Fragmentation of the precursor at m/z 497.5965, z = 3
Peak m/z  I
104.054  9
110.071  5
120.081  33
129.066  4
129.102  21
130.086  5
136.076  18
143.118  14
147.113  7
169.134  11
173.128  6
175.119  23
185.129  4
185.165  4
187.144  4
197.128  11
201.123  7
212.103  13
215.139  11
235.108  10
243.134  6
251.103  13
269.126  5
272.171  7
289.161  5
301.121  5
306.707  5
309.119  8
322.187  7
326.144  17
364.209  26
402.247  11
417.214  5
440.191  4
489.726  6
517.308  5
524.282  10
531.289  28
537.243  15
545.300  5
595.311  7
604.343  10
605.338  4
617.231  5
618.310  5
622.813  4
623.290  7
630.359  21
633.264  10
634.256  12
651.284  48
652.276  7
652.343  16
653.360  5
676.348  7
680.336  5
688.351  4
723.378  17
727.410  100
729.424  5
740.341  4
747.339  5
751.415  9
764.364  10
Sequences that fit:
1. NPNPNNLPVELNR	0.98
Mods: none
Formula: C63H103N21O21
Calculated mass: 1489.7637 Da
Bonds covered: 10 of 12
Observed mass: 1489.768 Da
Annotation:
169.134	internal PV-CO
175.119	y1
197.128	internal PV
212.103	b2
215.139	internal EL-CO
243.134	internal EL
289.161	y2
309.119	b3-NH3
326.144	b3
364.209	y6++
402.247	y3
440.191	internal NPNN
531.289	y4
537.243	b5
623.290	a6
630.359	y5
634.256	b6-NH3
651.284	b6
727.410	y6
747.339	b7-NH3
764.364	b7

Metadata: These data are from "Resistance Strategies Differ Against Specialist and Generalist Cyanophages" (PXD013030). Recorded for this sample: organism: Synechococcus; treatment: cyanophage infection. Proteins were digested with trypsin. MS instrument: Q Exactive | fragmentation: HCD.